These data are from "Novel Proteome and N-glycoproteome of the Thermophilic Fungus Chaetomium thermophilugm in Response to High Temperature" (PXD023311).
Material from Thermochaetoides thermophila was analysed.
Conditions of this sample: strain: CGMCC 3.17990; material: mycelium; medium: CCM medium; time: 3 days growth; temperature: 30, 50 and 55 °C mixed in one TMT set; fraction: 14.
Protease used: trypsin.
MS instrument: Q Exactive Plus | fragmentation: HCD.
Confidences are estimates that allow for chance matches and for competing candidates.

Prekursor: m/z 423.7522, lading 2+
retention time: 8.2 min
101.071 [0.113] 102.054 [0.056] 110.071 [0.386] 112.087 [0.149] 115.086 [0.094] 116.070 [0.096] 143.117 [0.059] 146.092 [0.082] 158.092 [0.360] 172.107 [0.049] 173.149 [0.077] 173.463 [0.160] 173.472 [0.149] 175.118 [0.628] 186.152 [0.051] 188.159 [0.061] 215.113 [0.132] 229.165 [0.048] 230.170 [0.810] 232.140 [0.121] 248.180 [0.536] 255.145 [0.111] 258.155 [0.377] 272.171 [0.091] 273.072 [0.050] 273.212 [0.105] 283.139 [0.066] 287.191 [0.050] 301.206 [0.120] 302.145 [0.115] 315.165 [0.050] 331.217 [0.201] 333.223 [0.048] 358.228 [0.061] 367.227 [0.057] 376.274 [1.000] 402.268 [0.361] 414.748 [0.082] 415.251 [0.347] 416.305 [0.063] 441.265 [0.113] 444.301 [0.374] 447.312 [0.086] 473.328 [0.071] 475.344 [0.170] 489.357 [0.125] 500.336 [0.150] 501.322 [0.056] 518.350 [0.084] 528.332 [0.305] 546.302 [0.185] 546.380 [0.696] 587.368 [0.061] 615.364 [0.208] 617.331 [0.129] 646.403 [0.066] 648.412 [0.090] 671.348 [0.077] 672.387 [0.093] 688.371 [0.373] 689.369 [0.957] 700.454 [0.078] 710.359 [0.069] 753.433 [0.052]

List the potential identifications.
{"(tmt)-AGGLSGR": "confident, 99%"}

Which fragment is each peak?
112.09 [Imm-R-NH3]; 158.09 [y1-NH3]; 175.12 [y1]; 215.11 [y2-NH3]; 230.17 [cleaved tag]; 232.14 [y2]; 273.21 [a1]; 301.21 [b1]; 302.15 [y3-NH3]; 315.17 [internal GGLS]; 358.23 [b2]; 414.75 [precursor-H2O²⁺]; 415.25 [b3]; 500.34 [a4]; 528.33 [b4]; 546.30 [y6]; 587.37 [a5]; 615.36 [b5]; 672.39 [b6]

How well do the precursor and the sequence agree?
Since the calculated m/z is 423.7534, the error works out to -2.8 ppm.